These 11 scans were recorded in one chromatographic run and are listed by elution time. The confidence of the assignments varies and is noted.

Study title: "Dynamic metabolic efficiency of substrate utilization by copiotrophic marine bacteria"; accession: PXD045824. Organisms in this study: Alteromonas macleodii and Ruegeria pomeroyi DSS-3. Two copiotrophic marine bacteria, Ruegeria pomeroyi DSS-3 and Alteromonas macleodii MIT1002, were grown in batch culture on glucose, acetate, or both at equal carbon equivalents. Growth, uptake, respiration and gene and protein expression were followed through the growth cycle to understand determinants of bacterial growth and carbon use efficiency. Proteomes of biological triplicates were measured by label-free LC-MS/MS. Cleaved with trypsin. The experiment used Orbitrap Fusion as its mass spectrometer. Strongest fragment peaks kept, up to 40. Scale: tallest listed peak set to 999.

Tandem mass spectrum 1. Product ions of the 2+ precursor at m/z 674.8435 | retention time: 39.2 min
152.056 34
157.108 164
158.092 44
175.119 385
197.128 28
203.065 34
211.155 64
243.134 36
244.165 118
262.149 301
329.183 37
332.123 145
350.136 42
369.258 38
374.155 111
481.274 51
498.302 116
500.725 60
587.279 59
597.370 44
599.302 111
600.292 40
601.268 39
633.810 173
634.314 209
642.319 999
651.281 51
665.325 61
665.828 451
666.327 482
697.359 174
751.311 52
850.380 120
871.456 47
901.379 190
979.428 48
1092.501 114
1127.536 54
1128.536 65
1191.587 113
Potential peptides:
- RVIEVGC(+57.02)GNSTR with an M+1 precursor	very high, 99%
Modified residues: carbamidomethylation on C7; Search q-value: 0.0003
Peak identities:
y1-H2O 157.108
y1-NH3 158.092
y1 175.119
b3 369.258
b4-NH3 481.274
b4 498.302
b11^2+ 587.279
b5 597.370
parent-NH3^2+ 665.828
parent-NH3^2+ iso1 666.327
y7 751.311
y8 850.380
b8 871.456
y9 979.428
y10 1092.501
y11 1191.587

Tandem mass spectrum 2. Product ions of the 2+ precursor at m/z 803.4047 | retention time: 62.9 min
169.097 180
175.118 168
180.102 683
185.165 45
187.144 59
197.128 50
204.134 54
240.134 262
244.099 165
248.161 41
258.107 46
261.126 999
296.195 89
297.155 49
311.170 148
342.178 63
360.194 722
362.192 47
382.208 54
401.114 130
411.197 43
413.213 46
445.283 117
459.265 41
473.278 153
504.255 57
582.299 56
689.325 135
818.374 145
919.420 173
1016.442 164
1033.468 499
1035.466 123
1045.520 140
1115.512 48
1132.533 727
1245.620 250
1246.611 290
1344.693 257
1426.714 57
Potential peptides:
- LM(+15.99)VIVNTENASNQR with an M+1 precursor	very high, 99%
Modified residues: oxidation on M2; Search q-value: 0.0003
Peak identities:
y1 175.118
b2-CH4SO 197.128
b2 261.126
b3-CH4SO 296.195
b3 360.194
a4 445.283
M(+15.99)VIV internal 459.265
b4 473.278
y4 504.255
y6 689.325
y7 818.374
y8 919.420
y9-NH3 1016.442
y9 1033.468
y10-NH3 1115.512
y10 1132.533
y11 1245.620
y12 1344.693

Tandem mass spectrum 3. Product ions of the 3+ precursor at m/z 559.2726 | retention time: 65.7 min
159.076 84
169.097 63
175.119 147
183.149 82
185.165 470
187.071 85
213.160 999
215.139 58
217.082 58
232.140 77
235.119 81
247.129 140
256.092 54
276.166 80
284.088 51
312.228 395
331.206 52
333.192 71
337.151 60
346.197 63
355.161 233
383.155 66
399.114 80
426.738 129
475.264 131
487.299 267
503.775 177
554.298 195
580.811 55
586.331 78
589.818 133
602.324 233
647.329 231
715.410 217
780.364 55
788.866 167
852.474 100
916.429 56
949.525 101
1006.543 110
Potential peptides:
- VN(-17.03)GEDATGPHLDGVVGR	moderate, 70%
- another sequence or form	very low, 30%
Peak identities:
TG internal 159.076
a2 169.097
y1 175.119
GE internal 187.071
y2 232.140
PH internal 235.119
N(-17.03)GE internal 284.088
y3 331.206
a4 355.161
b4 383.155
N(-17.03)GED internal 399.114
y8^2+ 426.738
y9^2+ 475.264
y5 487.299
y10^2+ 503.775
y11^2+ 554.298
y12-H2O^2+ 580.811
y12^2+ 589.818
y6 602.324
y13^2+ 647.329
y7 715.410
y16-NH3^2+ 780.364
y16^2+ 788.866
y8 852.474
y9 949.525
y10 1006.543

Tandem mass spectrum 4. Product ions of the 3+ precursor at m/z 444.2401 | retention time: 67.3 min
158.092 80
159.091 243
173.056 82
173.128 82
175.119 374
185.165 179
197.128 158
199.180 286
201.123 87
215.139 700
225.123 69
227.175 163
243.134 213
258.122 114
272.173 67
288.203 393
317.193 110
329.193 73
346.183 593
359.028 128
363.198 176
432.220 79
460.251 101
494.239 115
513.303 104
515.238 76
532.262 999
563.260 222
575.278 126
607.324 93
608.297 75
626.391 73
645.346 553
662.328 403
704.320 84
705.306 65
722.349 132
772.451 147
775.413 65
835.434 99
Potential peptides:
- KLVDGIEDGDLR with an M+1 precursor	very high, 99%
Modified residues: none; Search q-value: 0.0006
Peak identities:
y1-NH3 158.092
y1 175.119
y2 288.203
y4 460.251
b5 513.303
y5 575.278
b6 626.391
y6 704.320

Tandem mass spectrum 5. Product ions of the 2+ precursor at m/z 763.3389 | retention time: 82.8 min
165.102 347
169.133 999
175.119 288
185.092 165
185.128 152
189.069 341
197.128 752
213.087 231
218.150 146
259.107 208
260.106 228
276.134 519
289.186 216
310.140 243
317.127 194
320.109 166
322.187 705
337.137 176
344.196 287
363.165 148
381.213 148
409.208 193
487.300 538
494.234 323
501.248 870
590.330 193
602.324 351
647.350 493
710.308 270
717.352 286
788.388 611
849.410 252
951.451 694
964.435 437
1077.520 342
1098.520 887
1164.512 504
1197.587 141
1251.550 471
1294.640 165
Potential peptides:
- MGMQ(+0.98)LDSDGPGFAAK	low, 50%
- MGMQLDSDGPGFAAK with an M+1 precursor	low, 40%
Peak identities, taking the likeliest candidate:
b2 189.069
y2 218.150
y3 289.186
b3 320.109
y6 590.330
y7 647.350
y9 849.410
y10 964.435
y11 1077.520

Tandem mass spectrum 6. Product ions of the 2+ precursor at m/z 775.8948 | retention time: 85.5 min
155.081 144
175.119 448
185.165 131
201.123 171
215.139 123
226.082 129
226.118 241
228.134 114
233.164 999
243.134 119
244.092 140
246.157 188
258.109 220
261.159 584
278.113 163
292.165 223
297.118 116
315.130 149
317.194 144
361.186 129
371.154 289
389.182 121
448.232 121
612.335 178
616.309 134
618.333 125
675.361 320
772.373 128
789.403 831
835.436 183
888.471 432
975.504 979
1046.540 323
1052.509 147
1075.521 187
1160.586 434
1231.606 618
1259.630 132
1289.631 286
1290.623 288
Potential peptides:
- FLENASVNGGLMAAR with an M+1 precursor	very high, 99%
Modified residues: none; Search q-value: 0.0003
Peak identities:
y1 175.119
LE-CO internal 215.139
EN-H2O internal 226.082
GGL internal 228.134
a2 233.164
LE internal 243.134
EN internal 244.092
y2 246.157
b2 261.159
ENA-H2O internal 297.118
ENA internal 315.130
y3 317.194
y4 448.232
y6 618.333
y7 675.361
y8-NH3 772.373
y8 789.403
y9 888.471
y10 975.504
y11 1046.540
y12 1160.586
y13 1289.631
y13 iso1 1290.623

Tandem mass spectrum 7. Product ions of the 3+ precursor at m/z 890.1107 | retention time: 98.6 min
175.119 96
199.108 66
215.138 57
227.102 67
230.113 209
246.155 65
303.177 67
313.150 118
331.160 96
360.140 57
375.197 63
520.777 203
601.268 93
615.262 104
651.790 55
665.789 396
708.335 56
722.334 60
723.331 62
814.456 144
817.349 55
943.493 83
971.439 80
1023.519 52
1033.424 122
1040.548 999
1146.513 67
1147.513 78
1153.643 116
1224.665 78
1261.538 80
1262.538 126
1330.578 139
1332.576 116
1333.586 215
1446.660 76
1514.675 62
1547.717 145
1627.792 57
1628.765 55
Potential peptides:
- TPC(+57.02)YGAHALTEEIALPENGQVIGAR with an M+1 precursor	very high, 99%
Modified residues: carbamidomethylation on C3; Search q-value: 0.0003
Peak identities:
y1 175.119
b2 199.108
LT internal 215.138
PE internal 227.102
y2 246.155
y3 303.177
TEE internal 360.140
y10^2+ 520.777
b11^2+ 601.268
b12^2+ 665.789
b13^2+ 722.334
y8 814.456
y9 943.493
b9 971.439
y10-NH3 1023.519
y10 1040.548
y11 1153.643
y12 1224.665
b12 1330.578
b14 1514.675
b15 1627.792

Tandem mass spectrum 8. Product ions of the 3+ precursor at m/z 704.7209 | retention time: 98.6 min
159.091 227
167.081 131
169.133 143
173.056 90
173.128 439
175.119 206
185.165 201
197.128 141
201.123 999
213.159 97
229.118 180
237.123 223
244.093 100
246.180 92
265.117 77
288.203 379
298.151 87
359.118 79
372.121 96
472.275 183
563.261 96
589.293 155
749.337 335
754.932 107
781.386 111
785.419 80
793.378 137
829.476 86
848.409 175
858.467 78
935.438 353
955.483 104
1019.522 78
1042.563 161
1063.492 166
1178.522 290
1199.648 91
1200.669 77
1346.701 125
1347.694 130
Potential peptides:
- QMELTPVLAEAVQTKPEVK with an M+1 precursor	high, 85%
- another sequence or form	very low, 15%
Modified residues: none; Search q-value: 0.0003
Peak identities:
y2 246.180
b3-NH3 372.121
y4 472.275
y14^2+ 754.932
b7-H2O 781.386
y7 829.476
y11 1199.648

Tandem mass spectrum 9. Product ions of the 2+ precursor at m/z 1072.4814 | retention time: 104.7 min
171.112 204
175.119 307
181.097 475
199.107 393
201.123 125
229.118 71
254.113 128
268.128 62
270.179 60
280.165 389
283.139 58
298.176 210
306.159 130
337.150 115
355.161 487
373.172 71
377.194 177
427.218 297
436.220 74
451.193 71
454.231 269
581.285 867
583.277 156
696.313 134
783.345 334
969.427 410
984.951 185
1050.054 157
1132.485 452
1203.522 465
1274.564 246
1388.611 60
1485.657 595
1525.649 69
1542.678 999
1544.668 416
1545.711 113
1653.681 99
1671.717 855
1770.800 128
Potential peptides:
- SSPTVEGPNAAYWSDGFAMR with an M+1 precursor	very high, 99%
Modified residues: none; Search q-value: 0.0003
Peak identities:
PT-CO internal 171.112
y1 175.119
PT-H2O internal 181.097
PT internal 199.107
TV internal 201.123
VE internal 229.118
b3-H2O 254.113
PTV-H2O internal 280.165
PNA internal 283.139
PTV internal 298.176
y2 306.159
b4-H2O 355.161
b4 373.172
y3 377.194
PTVE internal 427.218
b5-H2O 454.231
y5 581.285
b6-H2O 583.277
y6 696.313
y7 783.345
y8 969.427
y18^2+ 984.951
y9 1132.485
y10 1203.522
y11 1274.564
y12 1388.611
y13 1485.657
y14-NH3 1525.649
y14 1542.678
b15-H2O 1544.668
y15 1671.717
y16 1770.800

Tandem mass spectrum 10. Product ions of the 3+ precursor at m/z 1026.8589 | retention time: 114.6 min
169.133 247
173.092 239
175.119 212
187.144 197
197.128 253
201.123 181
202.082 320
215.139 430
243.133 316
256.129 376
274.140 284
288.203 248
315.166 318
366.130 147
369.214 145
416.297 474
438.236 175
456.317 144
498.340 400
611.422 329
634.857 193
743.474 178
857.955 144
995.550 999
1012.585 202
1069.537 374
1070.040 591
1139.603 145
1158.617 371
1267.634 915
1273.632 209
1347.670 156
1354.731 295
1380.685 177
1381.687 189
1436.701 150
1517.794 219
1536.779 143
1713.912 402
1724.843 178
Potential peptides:
- TATLSLN(+0.98)GQSYDLPVYSPSAGPDVIDIRK	moderate, 70%
- another sequence or form	very low, 30%
Peak identities:
b2 173.092
b3-H2O 256.129
b3 274.140
SYD internal 366.130
b4-H2O 369.214
y3 416.297
y6 743.474
y9-NH3 995.550
y9 1012.585
y13 1354.731
y14 1517.794
y16 1713.912
b16 1724.843

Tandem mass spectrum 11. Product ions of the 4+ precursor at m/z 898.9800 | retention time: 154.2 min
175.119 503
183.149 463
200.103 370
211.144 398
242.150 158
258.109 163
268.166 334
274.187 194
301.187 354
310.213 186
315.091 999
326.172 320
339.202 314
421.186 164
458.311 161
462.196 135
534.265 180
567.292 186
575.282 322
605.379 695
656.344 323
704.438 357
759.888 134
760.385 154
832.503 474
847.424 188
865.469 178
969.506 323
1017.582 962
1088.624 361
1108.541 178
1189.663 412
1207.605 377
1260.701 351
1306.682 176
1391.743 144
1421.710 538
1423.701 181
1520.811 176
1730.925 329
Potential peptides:
- AADFGIPAHDIVVDPLVMPIGAMATAGQQVFALVR with an M+2 precursor	very high, 99%
Modified residues: none; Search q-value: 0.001
Peak identities:
y1 175.119
IP-CO internal 183.149
IP internal 211.144
IGA internal 242.150
b3 258.109
GIP internal 268.166
y2 274.187
PLV internal 310.213
DPL internal 326.172
GIPA internal 339.202
PAHD internal 421.186
y4 458.311
b5 462.196
PAHDI internal 534.265
b6 575.282
y5 605.379
y6 704.438
b15^2+ 759.888
b15^2+ iso1 760.385
y7 832.503
y17^2+ 865.469
y9 1017.582
y10 1088.624
b11 1108.541
y11 1189.663
b12 1207.605
y12 1260.701
b13 1306.682
y13 1391.743
b14 1421.710
b17 1730.925